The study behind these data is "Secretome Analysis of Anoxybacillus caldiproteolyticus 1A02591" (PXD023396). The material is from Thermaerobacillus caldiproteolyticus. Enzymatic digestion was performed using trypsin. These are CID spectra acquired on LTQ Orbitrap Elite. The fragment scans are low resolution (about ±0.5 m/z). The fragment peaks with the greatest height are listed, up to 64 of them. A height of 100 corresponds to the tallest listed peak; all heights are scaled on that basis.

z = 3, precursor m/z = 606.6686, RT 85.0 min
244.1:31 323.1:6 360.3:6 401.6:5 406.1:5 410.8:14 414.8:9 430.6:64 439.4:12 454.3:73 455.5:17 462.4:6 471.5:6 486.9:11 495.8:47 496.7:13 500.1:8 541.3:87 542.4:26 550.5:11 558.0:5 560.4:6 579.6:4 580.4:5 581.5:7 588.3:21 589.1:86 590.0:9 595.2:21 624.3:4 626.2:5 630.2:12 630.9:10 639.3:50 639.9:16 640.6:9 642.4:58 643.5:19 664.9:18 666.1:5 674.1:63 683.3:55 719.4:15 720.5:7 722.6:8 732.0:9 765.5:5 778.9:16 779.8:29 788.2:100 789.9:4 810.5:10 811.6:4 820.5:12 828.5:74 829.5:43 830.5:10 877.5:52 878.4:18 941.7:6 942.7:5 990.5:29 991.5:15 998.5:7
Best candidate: HANPSVLTGIWTSPLPK
Estimated probability: 0.99
Modifications: none
Elemental formula: C84H132N22O23
Precursor error: +0.2 ppm
Matched intensity: 79%
Protein: Peptide/nickel transport system substrate-binding protein (HNR31_003217, A0A7W0C114)
Order taken from the database: H1-N3, P4-L7, P14-L15, P16-K17
Interpreted peaks: {"y2": 244.1, "b3": 323.1, "b7^2+": 360.3, "b8^2+": 410.8, "y7^2+": 414.8, "b9^2+": 439.4, "y4": 454.3, "y8-H2O^2+": 462.4, "y8^2+": 471.5, "b10-H2O^2+": 486.9, "b10^2+": 495.8, "y9^2+": 500.1, "y5": 541.3, "y5 isotope": 542.4, "y10^2+": 550.5, "b6-H2O": 588.3, "b11^2+": 589.1, "y6-H2O": 624.3, "b12^2+": 639.3, "y6": 642.4, "y6 isotope": 643.5, "b13-H2O^2+": 674.1, "b13^2+": 683.3, "b7": 719.4, "b7 isotope": 720.5, "b14-H2O^2+": 722.6, "b15-H2O^2+": 778.9, "b15^2+": 788.2, "y7-H2O": 810.5, "y7-H2O isotope": 811.6, "b8": 820.5, "y7": 828.5, "y7 isotope": 829.5, "b9": 877.5, "b9 isotope": 878.4, "y8": 941.7, "b10": 990.5, "b10 isotope": 991.5, "y9": 998.5}